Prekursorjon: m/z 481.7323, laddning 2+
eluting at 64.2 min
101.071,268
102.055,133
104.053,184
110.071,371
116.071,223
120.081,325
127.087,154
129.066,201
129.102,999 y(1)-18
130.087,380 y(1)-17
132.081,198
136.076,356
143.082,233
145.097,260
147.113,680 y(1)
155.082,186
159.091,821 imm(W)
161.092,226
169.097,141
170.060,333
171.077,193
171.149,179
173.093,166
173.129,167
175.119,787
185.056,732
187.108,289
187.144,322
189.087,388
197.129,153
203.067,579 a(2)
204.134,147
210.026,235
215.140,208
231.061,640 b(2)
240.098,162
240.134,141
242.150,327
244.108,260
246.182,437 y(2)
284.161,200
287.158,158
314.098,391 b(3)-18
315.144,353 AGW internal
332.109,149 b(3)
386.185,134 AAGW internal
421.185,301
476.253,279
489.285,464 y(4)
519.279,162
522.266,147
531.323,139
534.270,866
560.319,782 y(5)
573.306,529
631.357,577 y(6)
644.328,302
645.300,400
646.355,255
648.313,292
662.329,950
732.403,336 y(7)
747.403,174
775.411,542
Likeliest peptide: DDTAAGWVK
Confidence: near certain, 99%
Lower-ranked matches: nothing close
Mods: none
Elemental formula: C42H63N11O15
Calculated monoisotopic mass: 961.4505 Da
Precursor neutral mass: 961.450 Da
Cleavage: one end was not made by the enzyme
Order taken from the database: G6-W7

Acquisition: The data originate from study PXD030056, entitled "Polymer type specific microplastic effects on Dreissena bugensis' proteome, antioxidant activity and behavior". The sample originates from Dreissena rostriformis bugensis. Quagga mussels (Dreissena bugensis) were exposed for nine days to microplastic particles of polyamide, polyethylene terephthalate, polystyrene or polylactic acid, or to ground mussel shell as a natural particle control. Behaviour, antioxidant enzyme activity and the digestive gland proteome were compared between exposure groups. The sample: material: digestive gland. Proteins were subjected to digestion with trypsin. Tandem mass spectra were obtained on Q Exactive HF-X.